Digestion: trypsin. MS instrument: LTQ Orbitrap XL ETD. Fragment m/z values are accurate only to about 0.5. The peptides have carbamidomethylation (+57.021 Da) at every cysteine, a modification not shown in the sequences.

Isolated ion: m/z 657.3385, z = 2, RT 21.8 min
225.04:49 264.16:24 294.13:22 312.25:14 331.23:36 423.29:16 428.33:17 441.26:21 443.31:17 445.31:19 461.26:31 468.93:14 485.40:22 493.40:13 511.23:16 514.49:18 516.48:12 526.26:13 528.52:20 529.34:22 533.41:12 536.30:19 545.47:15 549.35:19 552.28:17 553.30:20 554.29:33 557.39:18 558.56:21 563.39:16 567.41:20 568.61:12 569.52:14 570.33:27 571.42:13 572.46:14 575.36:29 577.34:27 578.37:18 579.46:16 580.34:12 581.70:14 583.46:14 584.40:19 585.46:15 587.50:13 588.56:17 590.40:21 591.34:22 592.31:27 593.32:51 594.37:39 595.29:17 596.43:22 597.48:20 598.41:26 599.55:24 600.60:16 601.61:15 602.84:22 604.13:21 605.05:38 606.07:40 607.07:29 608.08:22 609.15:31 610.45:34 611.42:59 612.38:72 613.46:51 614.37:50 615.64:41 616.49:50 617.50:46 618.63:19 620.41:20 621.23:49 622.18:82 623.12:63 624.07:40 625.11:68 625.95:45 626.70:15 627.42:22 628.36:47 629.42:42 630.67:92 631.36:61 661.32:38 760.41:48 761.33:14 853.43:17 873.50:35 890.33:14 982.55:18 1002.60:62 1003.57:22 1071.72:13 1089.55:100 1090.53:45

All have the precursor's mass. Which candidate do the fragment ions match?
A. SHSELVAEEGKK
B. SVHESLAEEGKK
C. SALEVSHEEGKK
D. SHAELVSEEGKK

Option A, SHSELVAEEGKK.

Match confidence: 0.99
Assignments: 225.04 -> b2, 294.13 -> b3-H2O, 312.25 -> b3, 331.23 -> y6++, 423.29 -> b4-H2O, 441.26 -> b4, 461.26 -> y4, 526.26 -> a5, 545.47 -> y10++, 554.29 -> b5, 590.40 -> y5, 661.32 -> y6, 760.41 -> y7, 761.33 -> y7 isotope, 853.43 -> b8, 873.50 -> y8, 982.55 -> b9, 1002.60 -> y9, 1003.57 -> y9 isotope, 1089.55 -> y10, 1090.53 -> y10 isotope